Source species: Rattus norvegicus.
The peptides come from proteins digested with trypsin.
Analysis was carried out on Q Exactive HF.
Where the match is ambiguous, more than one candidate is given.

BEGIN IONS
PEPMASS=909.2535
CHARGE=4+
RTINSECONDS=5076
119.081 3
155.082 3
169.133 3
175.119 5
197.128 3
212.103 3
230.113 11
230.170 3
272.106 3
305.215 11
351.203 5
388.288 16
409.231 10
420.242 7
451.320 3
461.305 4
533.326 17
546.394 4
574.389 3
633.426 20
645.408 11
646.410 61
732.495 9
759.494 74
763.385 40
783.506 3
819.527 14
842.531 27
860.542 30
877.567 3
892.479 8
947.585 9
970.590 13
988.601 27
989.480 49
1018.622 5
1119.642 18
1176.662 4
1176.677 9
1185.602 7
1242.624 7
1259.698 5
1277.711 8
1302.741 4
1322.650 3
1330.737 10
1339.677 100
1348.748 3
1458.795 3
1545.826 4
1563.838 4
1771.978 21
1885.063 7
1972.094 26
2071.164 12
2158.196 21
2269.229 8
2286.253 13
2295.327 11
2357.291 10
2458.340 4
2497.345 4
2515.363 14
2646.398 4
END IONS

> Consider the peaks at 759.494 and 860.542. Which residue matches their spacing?
The peaks are 101.048 apart, matching threonine (T) with residue mass 101.048.

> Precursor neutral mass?
Subtract 1.00728 from the m/z and multiply the result by 4: 3632.985 Da.

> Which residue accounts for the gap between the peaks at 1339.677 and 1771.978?
Here the gap is 432.301, a match for lysine (K) with a TMTpro tag with its residue mass of 432.302.

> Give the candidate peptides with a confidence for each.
{"(+304.21)-DILITQMGTAQSVSLK(+304.21)PGPVPEPGAEPHR": "99%"}

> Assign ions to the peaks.
155.082 = PG internal; 169.133 = PV-CO internal; 175.119 = y_1+; 197.128 = PV internal; 212.103 = TQ-H2O internal; 230.113 = TQ internal; 305.215 = intact tag; 351.203 = PGPV internal; 409.231 = y_3+; 420.242 = b_1+; 533.326 = b_2+; 546.394 = LK(+304.21) internal; 633.426 = SLK(+304.21) internal; 646.410 = b_3+; 732.495 = VSLK(+304.21) internal; 759.494 = b_4+; 763.385 = y_7+; 842.531 = b_5-H2O+; 860.542 = b_5+; 970.590 = b_6-H2O+; 988.601 = b_6+; 989.480 = y_9+; 1119.642 = b_7+; 1176.662 = b_8+; 1185.602 = y_11+; 1242.624 = y_12+; 1259.698 = b_9-H2O+; 1277.711 = b_9+; 1322.650 = y_13-NH3+; 1330.737 = b_10-H2O+; 1339.677 = y_13+; 1348.748 = b_10+; 1458.795 = b_11-H2O+; 1545.826 = b_12-H2O+; 1563.838 = b_12+; 1771.978 = y_14+; 1885.063 = y_15+; 1972.094 = y_16+; 2071.164 = y_17+; 2158.196 = y_18+; 2269.229 = y_19-NH3+; 2286.253 = y_19+; 2295.327 = b_16+; 2357.291 = y_20+; 2458.340 = y_21+; 2497.345 = y_22-H2O+; 2515.363 = y_22+; 2646.398 = y_23+